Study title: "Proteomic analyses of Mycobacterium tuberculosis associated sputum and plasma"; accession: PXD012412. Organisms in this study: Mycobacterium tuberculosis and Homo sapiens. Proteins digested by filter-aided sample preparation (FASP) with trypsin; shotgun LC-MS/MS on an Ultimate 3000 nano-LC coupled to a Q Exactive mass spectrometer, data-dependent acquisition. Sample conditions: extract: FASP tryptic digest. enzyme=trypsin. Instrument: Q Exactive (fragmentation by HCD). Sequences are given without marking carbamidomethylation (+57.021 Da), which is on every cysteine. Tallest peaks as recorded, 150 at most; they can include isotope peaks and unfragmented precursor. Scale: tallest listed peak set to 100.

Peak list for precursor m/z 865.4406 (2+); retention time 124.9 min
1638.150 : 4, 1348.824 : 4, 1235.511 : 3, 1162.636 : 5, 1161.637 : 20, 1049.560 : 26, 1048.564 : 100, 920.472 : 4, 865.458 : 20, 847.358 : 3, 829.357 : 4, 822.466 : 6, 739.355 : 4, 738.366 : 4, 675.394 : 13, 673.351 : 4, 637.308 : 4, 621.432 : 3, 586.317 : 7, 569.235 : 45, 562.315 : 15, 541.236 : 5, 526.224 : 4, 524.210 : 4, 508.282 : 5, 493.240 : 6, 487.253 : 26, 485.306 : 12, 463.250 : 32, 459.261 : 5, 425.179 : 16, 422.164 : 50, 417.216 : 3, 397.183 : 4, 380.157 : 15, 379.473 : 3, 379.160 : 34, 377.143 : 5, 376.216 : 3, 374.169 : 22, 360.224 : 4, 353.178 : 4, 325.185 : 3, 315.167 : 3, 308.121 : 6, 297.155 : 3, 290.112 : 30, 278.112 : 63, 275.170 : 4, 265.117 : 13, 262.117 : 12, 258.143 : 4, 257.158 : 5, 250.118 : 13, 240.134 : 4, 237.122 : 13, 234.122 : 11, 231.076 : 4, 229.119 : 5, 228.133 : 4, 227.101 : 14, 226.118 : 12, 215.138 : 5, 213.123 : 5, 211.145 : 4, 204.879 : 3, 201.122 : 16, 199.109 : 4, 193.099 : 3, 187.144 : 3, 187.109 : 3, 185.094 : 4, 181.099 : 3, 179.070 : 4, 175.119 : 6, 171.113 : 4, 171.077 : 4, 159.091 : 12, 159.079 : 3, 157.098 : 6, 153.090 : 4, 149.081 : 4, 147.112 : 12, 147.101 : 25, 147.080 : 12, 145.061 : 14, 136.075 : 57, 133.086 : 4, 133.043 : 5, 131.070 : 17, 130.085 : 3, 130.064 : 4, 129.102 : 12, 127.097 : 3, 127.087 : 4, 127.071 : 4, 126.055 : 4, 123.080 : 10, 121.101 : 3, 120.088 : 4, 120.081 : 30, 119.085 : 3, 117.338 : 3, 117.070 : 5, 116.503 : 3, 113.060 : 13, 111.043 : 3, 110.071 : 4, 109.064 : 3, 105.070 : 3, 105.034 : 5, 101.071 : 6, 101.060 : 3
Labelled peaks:
101.071 → imm(Q)
120.081 → imm(F)
129.102 → y1-H2O
130.085 → y1-NH3
136.075 → imm(Y)
145.061 → b1
147.112 → y1
227.101 → int. PE
234.122 → int. NF-CO
250.118 → int. YN-CO
257.158 → y2-H2O
258.143 → y2-NH3
262.117 → int. NF
275.170 → y2
278.112 → int. YN
290.112 → b2-H2O
308.121 → b2
360.224 → int. FLV
374.169 → int. PEF
376.216 → y3
422.164 → b3
425.179 → int. YNF
463.250 → y4
487.253 → int. FLPE
541.236 → a4
562.315 → y5
569.235 → b4
586.317 → int. PEFLV
673.351 → int. PEFLVS
675.394 → y6
822.466 → y7
1048.564 → y9
1049.560 → y9+i
1161.637 → y10
1162.636 → y10+i
Best hit: [+43.0058]-TYNFLPEFLVSTQK, good, 90%
PTMs: carbamylation on the N-terminus; Chemical formula: C81H120N18O24; Theoretical neutral mass: 1728.8723 Da; Share of listed intensity explained: 59%; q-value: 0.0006; From protein: Leukocyte elastase inhibitor (SERPINB1, P30740); Taxon: Homo sapiens